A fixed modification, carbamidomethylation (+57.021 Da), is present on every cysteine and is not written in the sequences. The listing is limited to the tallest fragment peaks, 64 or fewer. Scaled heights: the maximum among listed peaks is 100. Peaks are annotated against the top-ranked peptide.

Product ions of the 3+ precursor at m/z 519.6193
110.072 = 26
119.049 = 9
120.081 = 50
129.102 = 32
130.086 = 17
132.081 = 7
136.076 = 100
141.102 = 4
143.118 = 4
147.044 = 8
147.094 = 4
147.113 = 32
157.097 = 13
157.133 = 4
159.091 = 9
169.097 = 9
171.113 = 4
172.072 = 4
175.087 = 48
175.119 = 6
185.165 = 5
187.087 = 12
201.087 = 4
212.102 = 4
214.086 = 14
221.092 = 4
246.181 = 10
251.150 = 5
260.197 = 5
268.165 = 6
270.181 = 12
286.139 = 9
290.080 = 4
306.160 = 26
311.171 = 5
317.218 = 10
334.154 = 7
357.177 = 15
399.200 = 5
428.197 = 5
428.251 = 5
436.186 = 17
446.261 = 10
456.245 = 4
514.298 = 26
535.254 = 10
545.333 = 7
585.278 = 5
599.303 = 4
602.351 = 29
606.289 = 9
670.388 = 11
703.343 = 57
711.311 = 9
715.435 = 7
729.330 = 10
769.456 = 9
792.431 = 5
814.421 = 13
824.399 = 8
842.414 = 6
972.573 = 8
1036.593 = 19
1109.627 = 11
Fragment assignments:
- immonium H, 110.072
- y1-H2O+, 129.102
- y1-NH3+, 130.086
- immonium Y, 136.076
- y1+, 147.113
- b2+, 221.092
- y2+, 246.181
- int LGV, 270.181
- int GVE, 286.139
- y3+, 317.218
- int GVEA, 357.177
- y4-H2O+, 428.251
- y4+, 446.261
- y5+, 545.333
- b5+, 585.278
- y6+, 602.351
- y7+, 715.435
- b7+, 729.330
- a8+, 814.421
- b8-H2O+, 824.399
- b8+, 842.414
- y10+, 972.573
- y11+, 1109.627
Sequence: YGNLHGSILGVEAVK [0.99]
Modified residues: none | Elemental formula: C70H113N19O21 | Calculated mass: 1555.8358 Da | Precursor mass error: +0.1 ppm | Bonds covered: 11 of 14 | Protein match: D-2-hydroxyglutarate dehydrogenase, mitochondrial (LOC118281643, A0A2H1V529) | Protein's organism: Spodoptera frugiperda | Precursor neutral mass: 1555.836 Da | Order not shown by the fragments: Y1-G2, N3-L4, G6-S7

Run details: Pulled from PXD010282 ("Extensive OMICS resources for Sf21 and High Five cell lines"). The study's record names Spodoptera frugiperda and Trichoplusia ni. Conditions of this sample: strain: Sf21; material: cells; extract: tryptic peptides, high pH reversed-phase prefractionated; method: MaxQuant Andromeda peak list, HCD FTMS. The digestion used trypsin. Where isotope peaks gave a fragment's charge, it was converted to its singly charged m/z.